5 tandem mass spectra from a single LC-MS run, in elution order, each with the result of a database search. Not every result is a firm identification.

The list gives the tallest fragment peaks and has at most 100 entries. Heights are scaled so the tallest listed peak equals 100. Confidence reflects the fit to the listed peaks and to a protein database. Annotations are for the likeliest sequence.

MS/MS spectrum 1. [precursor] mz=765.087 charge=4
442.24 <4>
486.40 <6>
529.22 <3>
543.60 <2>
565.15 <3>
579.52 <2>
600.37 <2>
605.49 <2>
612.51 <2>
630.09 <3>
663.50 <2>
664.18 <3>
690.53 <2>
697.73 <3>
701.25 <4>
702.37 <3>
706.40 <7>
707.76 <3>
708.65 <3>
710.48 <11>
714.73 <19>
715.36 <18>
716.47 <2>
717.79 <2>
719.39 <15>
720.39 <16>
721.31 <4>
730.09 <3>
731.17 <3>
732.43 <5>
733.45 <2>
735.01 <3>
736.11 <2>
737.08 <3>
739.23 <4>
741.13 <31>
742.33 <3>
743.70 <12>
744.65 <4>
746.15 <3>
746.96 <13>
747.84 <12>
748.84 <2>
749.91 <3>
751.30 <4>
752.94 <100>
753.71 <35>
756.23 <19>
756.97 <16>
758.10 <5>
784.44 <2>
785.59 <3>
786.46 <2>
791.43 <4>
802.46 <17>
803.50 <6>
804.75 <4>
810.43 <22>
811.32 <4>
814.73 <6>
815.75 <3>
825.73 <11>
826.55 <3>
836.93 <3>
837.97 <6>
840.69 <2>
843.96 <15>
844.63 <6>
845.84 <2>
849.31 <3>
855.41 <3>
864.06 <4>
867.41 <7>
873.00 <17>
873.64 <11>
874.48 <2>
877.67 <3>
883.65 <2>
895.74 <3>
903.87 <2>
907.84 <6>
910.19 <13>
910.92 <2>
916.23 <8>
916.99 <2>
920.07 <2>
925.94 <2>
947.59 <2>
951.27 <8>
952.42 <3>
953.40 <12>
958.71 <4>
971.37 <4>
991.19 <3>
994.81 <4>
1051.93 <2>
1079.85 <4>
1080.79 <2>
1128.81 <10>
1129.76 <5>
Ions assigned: 710.48 y6; 1128.81 y22++; 752.94 y22+++; 873.00 y26+++; 442.24 b4; 529.22 b5; 720.39 y21+++ or y22-H3PO4+++; 802.46 b8 or b25+++
Proposed peptides:
* SPQESTGDPGNSSSVSEGKGSSERGS[+79.9663]PIEK	about even, 55%
* SPQESTGDPGNSSSVSEGKGS[+79.9663]SERGSPIEK	less likely, 10%
* SPQESTGDPGNSSSVSEGKGSS[+79.9663]ERGSPIEK	less likely, 10%
* SPQESTGDPGNS[+79.9663]SSVSEGKGSSERGSPIEK	less likely, 5%
Protein: Zinc finger transcription factor Trps1 (TRPS1, Q9UHF7)
Observed mass: 3056.319 Da

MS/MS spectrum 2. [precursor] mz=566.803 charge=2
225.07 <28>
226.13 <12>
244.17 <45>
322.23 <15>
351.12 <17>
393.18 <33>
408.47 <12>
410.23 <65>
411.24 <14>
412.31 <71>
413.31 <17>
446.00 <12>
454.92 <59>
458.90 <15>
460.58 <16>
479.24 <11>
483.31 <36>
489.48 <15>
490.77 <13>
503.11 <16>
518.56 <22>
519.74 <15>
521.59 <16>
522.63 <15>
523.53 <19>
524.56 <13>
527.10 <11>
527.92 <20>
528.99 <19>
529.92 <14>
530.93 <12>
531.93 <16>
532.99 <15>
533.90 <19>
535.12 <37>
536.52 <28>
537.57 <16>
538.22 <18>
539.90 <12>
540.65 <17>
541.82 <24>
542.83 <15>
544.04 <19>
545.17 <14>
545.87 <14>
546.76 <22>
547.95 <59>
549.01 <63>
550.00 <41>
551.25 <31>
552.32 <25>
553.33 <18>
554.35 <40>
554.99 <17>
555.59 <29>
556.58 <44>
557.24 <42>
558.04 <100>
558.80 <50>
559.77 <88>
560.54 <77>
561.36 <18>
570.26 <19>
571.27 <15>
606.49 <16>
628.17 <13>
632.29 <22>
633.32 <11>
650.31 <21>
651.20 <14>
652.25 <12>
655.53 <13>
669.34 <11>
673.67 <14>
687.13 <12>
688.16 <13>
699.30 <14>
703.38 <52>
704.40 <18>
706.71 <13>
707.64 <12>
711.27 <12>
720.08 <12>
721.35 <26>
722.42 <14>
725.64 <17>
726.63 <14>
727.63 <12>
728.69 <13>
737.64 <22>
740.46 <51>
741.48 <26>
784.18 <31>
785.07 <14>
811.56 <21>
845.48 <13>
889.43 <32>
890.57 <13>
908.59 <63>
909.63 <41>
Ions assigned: 412.31 y4; 483.31 y5; 650.31 b7; 721.35 b8; 632.29 b7-H2O; 703.38 b8-H2O; 244.17 y2 or b3; 889.43 y9 or b10; 558.04 precursor-H2O++; 413.31 y4 13C; 633.32 b7-H2O 13C; 704.40 b8-H2O 13C; 722.42 b8 13C
Proposed peptides:
* AATATSFAAPPK	about even, 45%
Observed mass: 1131.591 Da

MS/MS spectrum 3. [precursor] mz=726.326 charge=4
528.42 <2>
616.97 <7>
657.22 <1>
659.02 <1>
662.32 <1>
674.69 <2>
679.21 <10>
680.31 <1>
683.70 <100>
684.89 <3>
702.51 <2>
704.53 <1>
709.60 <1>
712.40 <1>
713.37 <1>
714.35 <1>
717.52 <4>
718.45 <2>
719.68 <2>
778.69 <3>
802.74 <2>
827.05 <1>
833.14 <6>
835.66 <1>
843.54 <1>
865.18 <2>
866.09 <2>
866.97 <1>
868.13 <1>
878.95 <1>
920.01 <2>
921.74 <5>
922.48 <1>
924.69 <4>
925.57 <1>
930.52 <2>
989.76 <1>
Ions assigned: 930.52 y8; 924.69 y16++; 865.18 b15++; 921.74 b16++
Proposed peptides:
* GDPHYSFNHPFSINN[+0.9840]LMSSSEQQHK	less likely, 20%
* GDPHYSFNHPFSIN[+0.9840]NLMSSSEQQHK	less likely, 15%
Observed mass: 2901.275 Da

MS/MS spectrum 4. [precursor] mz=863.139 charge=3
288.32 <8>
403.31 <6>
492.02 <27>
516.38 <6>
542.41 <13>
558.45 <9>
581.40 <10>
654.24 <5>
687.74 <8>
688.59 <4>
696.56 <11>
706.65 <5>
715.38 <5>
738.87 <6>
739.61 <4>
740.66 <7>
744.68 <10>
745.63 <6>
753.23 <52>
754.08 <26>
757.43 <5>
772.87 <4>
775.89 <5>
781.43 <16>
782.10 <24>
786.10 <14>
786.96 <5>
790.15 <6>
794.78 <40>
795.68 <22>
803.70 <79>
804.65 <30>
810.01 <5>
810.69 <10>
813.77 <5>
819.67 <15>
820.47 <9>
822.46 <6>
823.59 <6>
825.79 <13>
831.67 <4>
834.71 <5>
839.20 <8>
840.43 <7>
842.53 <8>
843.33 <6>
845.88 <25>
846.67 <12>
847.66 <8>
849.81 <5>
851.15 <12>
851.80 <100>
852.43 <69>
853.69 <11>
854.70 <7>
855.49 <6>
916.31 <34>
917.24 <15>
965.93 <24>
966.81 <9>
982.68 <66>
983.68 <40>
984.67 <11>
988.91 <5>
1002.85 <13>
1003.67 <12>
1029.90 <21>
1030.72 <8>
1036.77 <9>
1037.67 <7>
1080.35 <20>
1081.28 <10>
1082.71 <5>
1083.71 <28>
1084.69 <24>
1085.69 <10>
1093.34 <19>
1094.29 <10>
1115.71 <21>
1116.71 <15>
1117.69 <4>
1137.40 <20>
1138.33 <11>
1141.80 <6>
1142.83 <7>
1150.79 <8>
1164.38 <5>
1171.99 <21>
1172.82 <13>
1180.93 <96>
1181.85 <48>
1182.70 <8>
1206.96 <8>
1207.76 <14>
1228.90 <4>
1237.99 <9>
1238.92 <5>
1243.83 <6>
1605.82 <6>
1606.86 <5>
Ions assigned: 813.77 y7; 1237.99 y10; 753.23 y13++; 1605.82 y14; 803.70 y14++; 851.80 y15++; 558.45 b5; 982.68 b9; 492.02 b9++; 1083.71 b10; 542.41 b10++; 1180.93 b11; 819.67 b15++; 794.78 y14-H2O++; 1080.35 y19-H2O++; 810.69 b15-H2O++; 983.68 b9 13C; 1084.69 b10 13C; 1181.85 b11 13C; 1238.92 y10 13C; 1606.86 y14 13C
Proposed peptides:
* VDVPFIGR[+0.9840]PTPAVTWHKDNVPLK	more likely than not, 80%
* VDVPFIGRPTPAVTWHKDN[+0.9840]VPLK	less likely, 5%
Protein: Titin (TTN, Q8WZ42)
Observed mass: 2586.395 Da

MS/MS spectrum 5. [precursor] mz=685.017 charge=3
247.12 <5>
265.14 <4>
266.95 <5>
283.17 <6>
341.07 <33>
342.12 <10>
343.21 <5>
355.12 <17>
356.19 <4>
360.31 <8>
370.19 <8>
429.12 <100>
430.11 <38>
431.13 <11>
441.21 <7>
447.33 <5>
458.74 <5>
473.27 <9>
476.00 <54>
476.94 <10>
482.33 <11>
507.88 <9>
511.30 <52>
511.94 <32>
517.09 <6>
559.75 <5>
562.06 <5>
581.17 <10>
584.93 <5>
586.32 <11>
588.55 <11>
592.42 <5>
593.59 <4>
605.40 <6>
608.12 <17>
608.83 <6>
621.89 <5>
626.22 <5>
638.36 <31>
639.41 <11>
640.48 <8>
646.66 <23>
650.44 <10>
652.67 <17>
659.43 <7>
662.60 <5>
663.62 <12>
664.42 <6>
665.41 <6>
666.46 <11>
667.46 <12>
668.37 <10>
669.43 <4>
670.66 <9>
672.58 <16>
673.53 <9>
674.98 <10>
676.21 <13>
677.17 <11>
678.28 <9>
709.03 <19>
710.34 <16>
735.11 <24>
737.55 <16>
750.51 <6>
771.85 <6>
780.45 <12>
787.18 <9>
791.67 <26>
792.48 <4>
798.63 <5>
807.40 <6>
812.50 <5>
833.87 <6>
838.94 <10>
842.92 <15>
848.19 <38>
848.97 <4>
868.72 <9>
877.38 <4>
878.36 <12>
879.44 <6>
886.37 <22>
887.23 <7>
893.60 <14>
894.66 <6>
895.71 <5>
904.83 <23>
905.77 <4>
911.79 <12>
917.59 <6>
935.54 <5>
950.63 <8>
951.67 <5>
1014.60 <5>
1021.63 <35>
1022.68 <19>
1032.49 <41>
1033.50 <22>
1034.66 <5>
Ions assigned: 283.17 y2; 370.19 y3; 441.21 y4; 710.34 y7; 878.36 y9; 1032.49 y11; 638.36 b7; 893.60 b10; 950.63 b11; 476.00 b11++; 1021.63 b12; 511.30 b12++; 588.55 b14++; 672.58 b16++; 886.37 b21++; 780.45 b9 or y9-H3PO4; 652.67 precursor-H3PO4+++; 639.41 b7 13C; 879.44 y9 13C; 894.66 b10 13C; 951.67 b11 13C; 1022.68 b12 13C; 1033.50 y11 13C
Proposed peptides:
* TPALAALAALGAPGPAPTAASS[+79.9663]P	highly likely, 95%
Calculated monoisotopic mass: 2052.0293 Da
Bond coverage: 9 of 22
Protein: Zinc finger protein castor homolog 1 (CASZ1, Q86V15)
Observed mass: 2052.029 Da
Order not shown by the fragments: T1-L7, A8-L10, P13-G14, P15-A16, P17-A19, S22-P23

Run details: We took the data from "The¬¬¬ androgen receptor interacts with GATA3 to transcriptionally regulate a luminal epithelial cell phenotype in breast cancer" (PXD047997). Sampled organism(s): Homo sapiens. Protease: trypsin. The spectra come from LTQ Orbitrap Velos, and fragmentation was by CID. MS2 resolution: low (0.5 m/z tolerance).